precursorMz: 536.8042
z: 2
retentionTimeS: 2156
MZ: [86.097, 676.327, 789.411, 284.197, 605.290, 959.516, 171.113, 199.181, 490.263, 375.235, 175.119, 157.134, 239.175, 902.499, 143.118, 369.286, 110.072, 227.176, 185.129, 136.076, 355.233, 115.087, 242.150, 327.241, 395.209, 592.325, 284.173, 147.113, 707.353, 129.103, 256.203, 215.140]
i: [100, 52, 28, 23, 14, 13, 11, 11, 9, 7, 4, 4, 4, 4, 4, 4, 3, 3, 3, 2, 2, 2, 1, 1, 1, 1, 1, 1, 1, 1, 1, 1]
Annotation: 175.119 y1, 375.235 y3, 490.263 y4, 605.290 y5, 676.327 y6, 789.411 y7, 395.209 y7++, 902.499 y8, 959.516 y9, 171.113 b2, 284.197 b3, 143.118 a2, 256.203 a3, 157.134 internal IA-CO, 185.129 internal IA, 199.181 internal LI-CO, 227.176 internal LI, 355.233 internal GLIA, 86.097 immonium L/I
Candidates, best first:
1. LGLIADDTVR | 99%
Mods: none
Molecular formula: C46H81N13O16
Precursor error: +1.3 ppm
Backbone bonds with an ion: 8 of 9
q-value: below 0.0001
Protein: 4-hydroxy-tetrahydrodipicolinate synthase (dapA, A0A6L9JHR6)
Location: 266-275
Order taken from the database: T8-V9

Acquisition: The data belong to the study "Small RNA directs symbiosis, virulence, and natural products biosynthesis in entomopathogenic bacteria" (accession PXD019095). Species of origin: Photorhabdus laumondii. The protein sample was treated with trypsin for digestion. The mass spectrometer used for acquisition was Q Exactive.